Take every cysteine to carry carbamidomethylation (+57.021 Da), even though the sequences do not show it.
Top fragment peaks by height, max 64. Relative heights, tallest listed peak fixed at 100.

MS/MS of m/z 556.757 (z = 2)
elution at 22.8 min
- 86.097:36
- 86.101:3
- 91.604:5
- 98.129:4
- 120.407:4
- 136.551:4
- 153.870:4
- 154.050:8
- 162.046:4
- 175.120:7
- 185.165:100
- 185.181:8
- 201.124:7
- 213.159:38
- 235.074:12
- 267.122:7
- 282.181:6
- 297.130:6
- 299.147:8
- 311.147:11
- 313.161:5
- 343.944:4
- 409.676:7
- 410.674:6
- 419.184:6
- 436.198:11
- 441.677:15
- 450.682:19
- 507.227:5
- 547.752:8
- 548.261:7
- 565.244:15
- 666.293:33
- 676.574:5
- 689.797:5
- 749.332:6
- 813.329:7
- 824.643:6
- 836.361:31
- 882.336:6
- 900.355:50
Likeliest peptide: VLSM[+15.9949]TETCR
Confidence in the match: 99%
Modifications: oxidation on M4
Molecular formula: C43H77N13O17S2
Theoretical neutral mass: 1111.5002 Da
Matched intensity: 76%
Bonds covered: 7 of 8
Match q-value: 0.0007
Neutral mass: 1111.499 Da
Order not fixed by the main ion series: T7-C8
What each peak is:
185.165  a2
900.355  y7
213.159  b2
86.097  imm. L/I
666.293  y5
836.361  y7-CH4SO
450.682  y7++
441.677  y7-H2O++
565.244  y4
235.074  int. SM[+15.9949]
436.198  y3
547.752  precursor-H2O++
813.329  y6
201.124  int. LS
175.120  y1
749.332  y6-CH4SO
282.181  b3-H2O
882.336  y7-H2O
507.227  y8++

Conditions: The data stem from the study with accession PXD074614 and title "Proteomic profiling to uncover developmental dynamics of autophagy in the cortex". The sample is from Mus musculus. The sample: material: cortical synaptosomes; genotype: wild type; time: postnatal day 5. Proteins were cut into peptides with trypsin. The experiment used Q Exactive as its mass spectrometer.